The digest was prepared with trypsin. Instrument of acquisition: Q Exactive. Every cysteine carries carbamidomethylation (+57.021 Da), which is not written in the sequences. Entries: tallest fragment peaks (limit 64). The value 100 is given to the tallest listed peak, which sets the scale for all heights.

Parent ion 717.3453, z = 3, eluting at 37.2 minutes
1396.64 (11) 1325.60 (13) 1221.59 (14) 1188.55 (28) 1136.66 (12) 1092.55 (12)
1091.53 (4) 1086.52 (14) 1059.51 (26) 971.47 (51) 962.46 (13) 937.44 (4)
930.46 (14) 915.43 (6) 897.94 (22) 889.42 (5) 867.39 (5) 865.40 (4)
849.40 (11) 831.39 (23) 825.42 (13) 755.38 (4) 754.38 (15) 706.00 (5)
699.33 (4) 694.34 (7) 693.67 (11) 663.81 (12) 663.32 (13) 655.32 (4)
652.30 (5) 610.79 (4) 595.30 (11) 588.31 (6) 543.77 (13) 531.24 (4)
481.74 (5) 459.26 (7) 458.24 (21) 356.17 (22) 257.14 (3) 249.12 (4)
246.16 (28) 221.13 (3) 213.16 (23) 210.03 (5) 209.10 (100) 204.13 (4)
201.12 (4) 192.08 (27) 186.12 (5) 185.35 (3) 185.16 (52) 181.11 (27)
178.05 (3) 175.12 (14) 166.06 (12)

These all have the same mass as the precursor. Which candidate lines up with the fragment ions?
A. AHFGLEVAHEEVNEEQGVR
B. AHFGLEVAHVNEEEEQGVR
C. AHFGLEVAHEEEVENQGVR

The answer is A.

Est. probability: 99%
Annotation: 175.12 is y1+ | 181.11 is a2+ | 209.10 is b2+ | 356.17 is b3+ | 459.26 is y4+ | 481.74 is b9++ | 588.31 is y5+ | 610.79 is b11++ | 655.32 is b6+ | 663.32 is y11++ | 693.67 is y18+++ | 699.33 is y6-H2O+ | 754.38 is b7+ | 825.42 is b8+ | 831.39 is y7+ | 889.42 is y16-NH3++ | 897.94 is y16++ | 930.46 is y8+ | 962.46 is y17-H2O++ | 971.47 is y17++ | 1059.51 is y9+ | 1091.53 is b10+ | 1188.55 is y10+ | 1325.60 is y11+ | 1396.64 is y12+